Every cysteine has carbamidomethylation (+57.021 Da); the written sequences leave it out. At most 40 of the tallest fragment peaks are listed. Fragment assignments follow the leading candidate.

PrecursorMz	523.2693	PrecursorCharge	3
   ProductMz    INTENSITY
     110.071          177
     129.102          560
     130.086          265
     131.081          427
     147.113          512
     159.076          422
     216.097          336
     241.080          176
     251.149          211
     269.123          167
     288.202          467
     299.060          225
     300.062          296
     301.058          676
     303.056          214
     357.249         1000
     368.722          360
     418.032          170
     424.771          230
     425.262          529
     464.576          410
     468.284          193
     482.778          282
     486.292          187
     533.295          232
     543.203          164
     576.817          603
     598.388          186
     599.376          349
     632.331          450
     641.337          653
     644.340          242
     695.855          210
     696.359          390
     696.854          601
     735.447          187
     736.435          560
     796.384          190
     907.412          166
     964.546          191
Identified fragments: 147.113 = y1 +K | 357.249 = y3 +PL | 486.292 = y4 +Q(+0.98) | 599.376 = y5 +L | 736.435 = y6 +H | 368.722 = y6++ | 425.262 = y7++ +I | 964.546 = y8 +D | 482.778 = y8++ | 533.295 = y9++ +T | 576.817 = y10++ +S | 641.337 = y11++ +E | 159.076 = b2 +AS | 129.102 = y1-H2O | 130.086 = y1-NH3 | 468.284 = y4-H2O | 632.331 = y11-H2O++ | 696.359 = y12-H2O++ | 696.854 = y12-NH3++ | 269.123 = b3-H2O | 131.081 = a2 | 216.097 = int. SQ | 251.149 = int. IH | 110.071 = Imm-H
Putative peptide: ASQESTDIHLQ(+0.98)PLK
Estimated confidence: 99%
Calculated monoisotopic mass: 1566.7890 Da
Error: -1.8 ppm
Explained intensity: 70%
Bonds covered: 11 of 13
From protein: Zinc finger protein 397 (ZNF397, Q8NF99)
Position in protein: 158-171
Protein's organism: Homo sapiens
Observed mass: 1566.786 Da

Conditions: The sample was sourced from Homo sapiens. Proteins were subjected to digestion with trypsin. Fragmentation was done with HCD.